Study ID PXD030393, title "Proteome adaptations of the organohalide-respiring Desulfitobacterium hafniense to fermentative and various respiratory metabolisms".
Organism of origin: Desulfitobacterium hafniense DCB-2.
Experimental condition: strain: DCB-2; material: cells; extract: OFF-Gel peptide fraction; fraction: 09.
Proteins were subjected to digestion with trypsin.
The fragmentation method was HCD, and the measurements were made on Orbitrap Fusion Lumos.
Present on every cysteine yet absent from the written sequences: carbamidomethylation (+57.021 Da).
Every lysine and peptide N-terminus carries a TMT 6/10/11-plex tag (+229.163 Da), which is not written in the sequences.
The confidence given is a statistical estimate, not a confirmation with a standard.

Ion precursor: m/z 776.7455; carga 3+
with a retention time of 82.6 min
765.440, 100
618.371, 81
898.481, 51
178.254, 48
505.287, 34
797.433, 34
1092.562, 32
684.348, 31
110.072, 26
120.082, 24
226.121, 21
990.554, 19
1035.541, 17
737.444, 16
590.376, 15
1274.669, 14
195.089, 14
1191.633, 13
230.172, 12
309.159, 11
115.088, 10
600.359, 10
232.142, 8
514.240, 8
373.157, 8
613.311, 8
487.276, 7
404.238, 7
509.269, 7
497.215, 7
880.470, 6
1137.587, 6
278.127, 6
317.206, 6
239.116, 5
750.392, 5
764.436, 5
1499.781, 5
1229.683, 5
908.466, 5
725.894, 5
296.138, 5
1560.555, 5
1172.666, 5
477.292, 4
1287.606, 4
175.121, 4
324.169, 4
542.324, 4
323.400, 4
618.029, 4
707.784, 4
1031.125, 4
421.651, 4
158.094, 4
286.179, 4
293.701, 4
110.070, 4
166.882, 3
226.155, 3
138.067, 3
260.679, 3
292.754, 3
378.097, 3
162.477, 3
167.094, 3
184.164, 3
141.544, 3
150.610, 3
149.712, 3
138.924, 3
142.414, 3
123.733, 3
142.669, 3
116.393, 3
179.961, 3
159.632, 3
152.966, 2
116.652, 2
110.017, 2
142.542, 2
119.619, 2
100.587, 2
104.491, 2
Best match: SSTIFPQM(ox)VGHTIAVH(ox)EGR
Confidence: 0.75
Observed mass: 2327.215 Da
Peak labels: 175.121 (y1+ +R); 232.142 (y2+ +G); 514.240 (y4+ +H(ox)E); 613.311 (y5+ +V); 684.348 (y6+ +A); 797.433 (y7+ +I); 898.481 (y8+ +T); 1035.541 (y9+ +H); 1092.562 (y10+ +G); 1191.633 (y11+ +V); 317.206 (b1+ +S); 404.238 (b2+ +S); 505.287 (b3+ +T); 618.371 (b4+ +I); 765.440 (b5+ +F); 990.554 (b7+ +PQ); 1137.587 (b8+ +M(ox)); 158.094 (y1-NH3+); 497.215 (y4-NH3+); 880.470 (y8-H2O+); 509.269 (y9-H2O++); 1274.669 (y12-CH4SO+); 1499.781 (y14-CH4SO+); 487.276 (b3-H2O+); 600.359 (b4-H2O+); 1172.666 (b9-CH4SO+); 1229.683 (b10-CH4SO+); 477.292 (a3+); 590.376 (a4+); 737.444 (a5+); 167.094 (internal-GH-CO); 195.089 (internal-GH); 226.121 (internal-PQ); 239.116 (internal-HT); 278.127 (internal-GHT-H2O); 286.179 (internal-TIA); 296.138 (internal-GHT); 324.169 (internal-AVH(ox)); 373.157 (internal-PQM(ox)); 110.072 (immonium H); 120.082 (immonium F); 230.172 (cleaved tag)